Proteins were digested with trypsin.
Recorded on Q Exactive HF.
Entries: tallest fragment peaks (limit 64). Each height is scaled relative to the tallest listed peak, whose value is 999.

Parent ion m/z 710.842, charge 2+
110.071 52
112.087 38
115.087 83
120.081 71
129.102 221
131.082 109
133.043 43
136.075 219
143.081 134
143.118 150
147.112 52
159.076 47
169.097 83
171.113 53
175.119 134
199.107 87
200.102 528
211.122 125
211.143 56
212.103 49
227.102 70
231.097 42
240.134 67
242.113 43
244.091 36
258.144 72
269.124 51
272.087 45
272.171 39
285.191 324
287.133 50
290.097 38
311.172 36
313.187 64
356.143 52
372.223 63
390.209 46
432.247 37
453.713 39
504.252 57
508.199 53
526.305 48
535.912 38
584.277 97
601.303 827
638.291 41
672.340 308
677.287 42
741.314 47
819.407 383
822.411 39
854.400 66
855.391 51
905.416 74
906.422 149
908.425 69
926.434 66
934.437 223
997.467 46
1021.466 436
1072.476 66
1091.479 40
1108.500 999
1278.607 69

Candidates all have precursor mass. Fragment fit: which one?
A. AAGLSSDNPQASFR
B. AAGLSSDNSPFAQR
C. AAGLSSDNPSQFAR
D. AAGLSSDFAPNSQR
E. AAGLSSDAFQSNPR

D, that is, AAGLSSDFAPNSQR. The counts of b and y ions that match are 9 for A, 9 for B, 9 for C, 13 for D and 11 for E.

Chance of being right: 99%
Ion assignments:
112.09  imm(R-NH3)
115.09  a2
120.08  imm(F)
143.08  b2
143.12  internal GL-CO
169.10  internal AP
171.11  internal GL
175.12  y1
200.10  b3
212.10  internal PN
240.13  internal GLS-H2O
258.14  internal GLS
272.09  internal SSD-H2O
285.19  a4
290.10  internal SSD
313.19  b4
390.21  y3
504.25  y4
601.30  y5
672.34  y6
819.41  y7
934.44  y8
1021.47  y9
1091.48  y10-NH3
1108.50  y10
1278.61  y12